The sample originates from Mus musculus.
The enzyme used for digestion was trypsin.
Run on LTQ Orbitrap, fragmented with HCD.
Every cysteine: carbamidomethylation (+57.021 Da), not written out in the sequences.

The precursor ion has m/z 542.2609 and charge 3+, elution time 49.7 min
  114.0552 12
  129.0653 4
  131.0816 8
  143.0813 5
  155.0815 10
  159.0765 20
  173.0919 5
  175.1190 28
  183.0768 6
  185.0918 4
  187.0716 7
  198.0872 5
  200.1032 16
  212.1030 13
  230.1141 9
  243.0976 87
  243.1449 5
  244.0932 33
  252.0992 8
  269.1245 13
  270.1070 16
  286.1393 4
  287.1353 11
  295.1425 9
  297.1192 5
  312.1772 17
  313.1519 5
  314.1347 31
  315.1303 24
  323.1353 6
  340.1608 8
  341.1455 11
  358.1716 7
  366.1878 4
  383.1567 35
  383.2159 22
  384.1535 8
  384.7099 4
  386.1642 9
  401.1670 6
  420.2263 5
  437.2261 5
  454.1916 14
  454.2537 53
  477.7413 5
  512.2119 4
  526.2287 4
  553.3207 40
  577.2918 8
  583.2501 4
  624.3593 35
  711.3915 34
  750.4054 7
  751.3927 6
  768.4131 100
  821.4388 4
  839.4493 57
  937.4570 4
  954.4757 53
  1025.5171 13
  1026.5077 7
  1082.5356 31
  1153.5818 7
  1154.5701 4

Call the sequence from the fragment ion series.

The 3+ precursor at m/z 542.2609 corresponds to a neutral mass of 1623.761 Da.

In the y series, reading runs from the C-terminus and begins at water plus a proton (19.018):
y1 175.1190: +156.1012 = R
y2 312.1772: +137.0582 = H
y3 383.2159: +71.0387 = A
y4 454.2537: +71.0378 = A
y5 553.3207: +99.0670 = V
y6 624.3593: +71.0386 = A
y7 711.3915: +87.0322 = S
y8 768.4131: +57.0216 = G
y9 839.4493: +71.0362 = A
y10 954.4757: +115.0264 = D
y11 1025.5171: +71.0414 = A
y12 1082.5356: +57.0185 = G
y13 1153.5818: +71.0462 = A
Delta (MH+ - last y): 471.19 = residues not identified by this step

b series from the N-terminal end, starting value H+ (1.007):
b1 114.0552: +113.0479 = A with the terminal +42.01
b2 243.0976: +129.0424 = E
b3 314.1347: +71.0371 = A
b4 401.1670: +87.0323 = S

Between the cleavages of b 401.1670 and y 1153.5818, by the precursor mass: 71.03 = A

The peptide that matches is (+42.01)-AEASAAGADAGSAVAAHR, with a calculated mass of 1623.760 Da.

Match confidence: confident, 99%
Ion assignments: b(1) at 114.0552; int(AG) at 129.0653; int(AS-CO) at 131.0816; int(AA) at 143.0813; int(AS) at 159.0765; y(1) at 175.1190; int(AD) at 187.0716; int(AAG) at 200.1032; int(ASA-H2O) at 212.1030; int(ASA) at 230.1141; b(2) at 243.0976; int(GAD) at 244.0932; a(3) at 286.1393; int(SAAG) at 287.1353; y(2) at 312.1772; b(3) at 314.1347; int(AGAD) at 315.1303; y(3)-NH3 at 366.1878; b(4)-H2O at 383.1567; y(3) at 383.2159; y(8)++ at 384.7099; b(4) at 401.1670; y(9)++ at 420.2263; y(4)-NH3 at 437.2261; b(5)-H2O at 454.1916; y(4) at 454.2537; y(10)++ at 477.7413; y(5) at 553.3207; y(13)++ at 577.2918; y(6) at 624.3593; y(7) at 711.3915; y(8)-H2O at 750.4054; y(8)-NH3 at 751.3927; y(8) at 768.4131; y(9)-H2O at 821.4388; y(9) at 839.4493; y(10)-NH3 at 937.4570; y(10) at 954.4757; y(11) at 1025.5171; y(12) at 1082.5356; y(13) at 1153.5818